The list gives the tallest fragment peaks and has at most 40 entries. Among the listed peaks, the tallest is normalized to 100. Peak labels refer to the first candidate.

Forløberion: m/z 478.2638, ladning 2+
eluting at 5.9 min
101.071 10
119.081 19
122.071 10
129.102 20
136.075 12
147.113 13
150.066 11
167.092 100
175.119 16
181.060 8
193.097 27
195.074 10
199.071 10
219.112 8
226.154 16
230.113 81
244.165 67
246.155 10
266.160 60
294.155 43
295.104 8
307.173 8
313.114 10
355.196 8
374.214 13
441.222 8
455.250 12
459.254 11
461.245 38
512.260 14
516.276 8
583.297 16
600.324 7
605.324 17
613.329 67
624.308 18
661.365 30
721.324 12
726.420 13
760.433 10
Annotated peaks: {"147.113": "y_1 +K", "459.254": "y_4 +PQS", "516.276": "y_5 +G", "613.329": "y_6 +P", "726.420": "y_7 +I", "230.113": "b_2 +TQ", "129.102": "y_1-H2O", "355.196": "y_7-NH3 2+", "101.071": "Q immonium"}
Best hit: TQIPGPQSK
P(correct): 0.99
PTMs: none | Formula: C41H70N12O14 | Calculated mass: 954.5134 Da | Bonds covered: 5 of 8 | Protein's organism: Dictyostelium discoideum

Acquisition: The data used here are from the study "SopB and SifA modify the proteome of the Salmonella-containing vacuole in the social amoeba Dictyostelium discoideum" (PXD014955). The study covers Dictyostelium discoideum and Salmonella enterica subsp. enterica serovar Typhimurium str. 14028S. Conditions of this sample: fraction: gel slice 5. Protease used: trypsin. Recorded with HCD fragmentation (instrument: Q Exactive).